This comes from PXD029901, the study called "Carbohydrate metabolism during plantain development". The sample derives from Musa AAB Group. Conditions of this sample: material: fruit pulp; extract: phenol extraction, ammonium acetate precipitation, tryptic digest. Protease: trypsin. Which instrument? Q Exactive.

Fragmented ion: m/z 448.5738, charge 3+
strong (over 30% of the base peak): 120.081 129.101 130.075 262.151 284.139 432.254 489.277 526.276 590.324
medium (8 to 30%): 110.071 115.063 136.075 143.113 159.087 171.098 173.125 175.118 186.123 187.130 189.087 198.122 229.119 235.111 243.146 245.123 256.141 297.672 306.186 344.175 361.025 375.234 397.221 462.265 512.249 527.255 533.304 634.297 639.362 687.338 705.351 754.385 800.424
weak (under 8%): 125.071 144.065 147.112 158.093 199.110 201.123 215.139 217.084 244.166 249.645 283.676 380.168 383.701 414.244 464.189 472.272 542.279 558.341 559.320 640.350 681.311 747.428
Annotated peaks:
m/z 175.118: y(1) +R
m/z 262.151: y(2) +S
m/z 375.234: y(3) +L
m/z 432.254: y(4) +G
m/z 489.277: y(5) +G
m/z 590.324: y(6) +T
m/z 705.351: y(7) +D
m/z 243.146: b(3) +GGK
m/z 526.276: b(5) +PW
m/z 639.362: b(6) +L
m/z 754.385: b(7) +D
m/z 158.093: y(1)-NH3
m/z 245.123: y(2)-NH3
m/z 414.244: y(4)-H2O
m/z 687.338: y(7)-H2O
m/z 344.175: y(7)-H2O²⁺
m/z 800.424: y(8)-H2O
m/z 542.279: y(10)-H2O²⁺
m/z 397.221: internal PWL
m/z 512.249: internal PWLD
Top hit: GGKPWLDTGGLSR
Confidence: 0.99
Mods: none
Precursor error: +0.2 ppm
Cleavages seen: 9 of 12
Stretches of unproven order: G1-K3, P4-W5